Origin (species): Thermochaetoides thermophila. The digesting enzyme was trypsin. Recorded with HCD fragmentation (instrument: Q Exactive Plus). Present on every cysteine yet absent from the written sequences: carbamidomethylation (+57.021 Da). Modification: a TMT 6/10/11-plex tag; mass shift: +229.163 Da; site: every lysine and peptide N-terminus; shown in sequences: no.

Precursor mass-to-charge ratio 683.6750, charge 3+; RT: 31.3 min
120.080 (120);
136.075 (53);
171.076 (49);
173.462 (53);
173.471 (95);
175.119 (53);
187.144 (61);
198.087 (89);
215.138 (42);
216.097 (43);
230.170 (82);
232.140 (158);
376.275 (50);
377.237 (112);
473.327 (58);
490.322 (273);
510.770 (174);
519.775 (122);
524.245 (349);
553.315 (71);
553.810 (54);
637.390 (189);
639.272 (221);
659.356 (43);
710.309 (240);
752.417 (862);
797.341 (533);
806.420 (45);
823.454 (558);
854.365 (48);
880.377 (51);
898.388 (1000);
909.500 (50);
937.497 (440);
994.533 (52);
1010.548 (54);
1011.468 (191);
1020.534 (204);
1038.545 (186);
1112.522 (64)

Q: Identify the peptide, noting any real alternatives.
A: FIFDANTLTSADYEGR
Estimated probability: 99%

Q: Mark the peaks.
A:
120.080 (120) immonium F;
136.075 (53) immonium Y;
171.076 (49) n/a;
173.462 (53) n/a;
173.471 (95) n/a;
175.119 (53) y1;
187.144 (61) internal TL-28;
198.087 (89) internal NT-18;
215.138 (42) internal TL;
216.097 (43) internal NT;
230.170 (82) tag ion;
232.140 (158) y2;
376.275 (50) n/a;
377.237 (112) b1;
473.327 (58) n/a;
490.322 (273) b2;
510.770 (174) n/a;
519.775 (122) n/a;
524.245 (349) y4;
553.315 (71) n/a;
553.810 (54) n/a;
637.390 (189) b3;
639.272 (221) y5;
659.356 (43) n/a;
710.309 (240) y6;
752.417 (862) b4;
797.341 (533) y7;
806.420 (45) n/a;
823.454 (558) b5;
854.365 (48) n/a;
880.377 (51) y8-18;
898.388 (1000) y8;
909.500 (50) a6;
937.497 (440) b6;
994.533 (52) n/a;
1010.548 (54) a7;
1011.468 (191) y9;
1020.534 (204) b7-18;
1038.545 (186) b7;
1112.522 (64) y10